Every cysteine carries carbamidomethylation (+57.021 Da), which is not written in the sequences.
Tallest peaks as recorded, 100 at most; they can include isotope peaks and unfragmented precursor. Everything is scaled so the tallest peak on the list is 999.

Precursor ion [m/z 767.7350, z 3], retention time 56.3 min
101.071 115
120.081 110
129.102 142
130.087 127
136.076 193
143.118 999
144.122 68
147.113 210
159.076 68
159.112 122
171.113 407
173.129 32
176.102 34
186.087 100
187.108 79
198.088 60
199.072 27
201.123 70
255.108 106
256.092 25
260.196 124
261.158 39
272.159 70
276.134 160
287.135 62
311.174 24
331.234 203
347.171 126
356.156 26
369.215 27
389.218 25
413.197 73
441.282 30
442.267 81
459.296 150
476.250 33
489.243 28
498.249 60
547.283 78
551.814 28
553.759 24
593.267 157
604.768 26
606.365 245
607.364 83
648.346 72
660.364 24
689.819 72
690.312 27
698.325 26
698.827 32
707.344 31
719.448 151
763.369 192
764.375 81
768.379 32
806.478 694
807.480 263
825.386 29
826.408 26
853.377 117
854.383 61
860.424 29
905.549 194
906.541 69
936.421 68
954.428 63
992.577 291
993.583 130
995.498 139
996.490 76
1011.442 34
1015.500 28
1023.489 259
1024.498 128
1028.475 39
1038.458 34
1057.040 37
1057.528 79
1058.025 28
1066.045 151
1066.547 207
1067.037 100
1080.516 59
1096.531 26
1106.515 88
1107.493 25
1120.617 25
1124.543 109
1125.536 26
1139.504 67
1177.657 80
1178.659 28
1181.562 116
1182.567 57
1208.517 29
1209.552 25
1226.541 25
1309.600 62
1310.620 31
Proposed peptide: AVTGYRDPYTGQSVSLFQALK (99%)
Modifications: none
Chemical formula: C104H161N27O32
Precursor error: +1.3 ppm
Explained intensity: 81%
Backbone bonds with an ion: 17 of 20
Protein's organism: Homo sapiens
Observed mass: 2300.183 Da
What each peak is: 143.118: a2, 806.478: y7, 171.113: b2, 992.577: y9, 807.480: y7 isotope, 1023.489: b9, 606.365: y5, 147.113: y1, 1066.547: y19++ isotope, 331.234: y3, 905.549: y8, 136.076: Y immonium, 763.369: b7, 276.134: internal FQ, 719.448: y6, 1066.045: y19++, 459.296: y4, 129.102: y1-H2O, 995.498: a9, 993.583: y9 isotope, 1024.498: b9 isotope, 130.087: y1-NH3, 347.171: internal FQA, 260.196: y2, 159.112: internal SV-CO, 1181.562: b11, 101.071: Q immonium, 120.081: F immonium, 1124.543: b10, 186.087: internal GQ, 1106.515: b10-H2O, 607.364: y5 isotope, 442.267: y4-NH3, 764.375: b7 isotope, 1177.657: y11, 187.108: internal SV, 1057.528: y19-NH3++, 648.346: b6, 689.819: b13-H2O++, 201.123: internal VT, 272.159: b3, 144.122: a2 isotope, 159.076: internal TG, 1309.600: b12, 287.135: internal TGQ, 1182.567: b11 isotope, 261.158: internal LF, 1057.040: y19-H2O++, 476.250: internal SLFQ, 173.129: internal VT-CO, 698.827: b13++, 441.282: y4-H2O, 860.424: b8, 1058.025: y19-NH3++ isotope, 551.814: y10-H2O++, 1178.659: y11 isotope, 389.218: internal LFQ, 1120.617: y10, 1107.493: b10-NH3, 311.174: b4-H2O, 553.759: b10-H2O++

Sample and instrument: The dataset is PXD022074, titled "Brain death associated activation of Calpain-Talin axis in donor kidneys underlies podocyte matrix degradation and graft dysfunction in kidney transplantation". The biological material was derived from Homo sapiens. The sample: run type: fraction series; material: kidney cortex biopsy, pooled; fraction: gel slice 03. The peptides result from digestion with trypsin. Measurements were performed with Q Exactive HF as the instrument.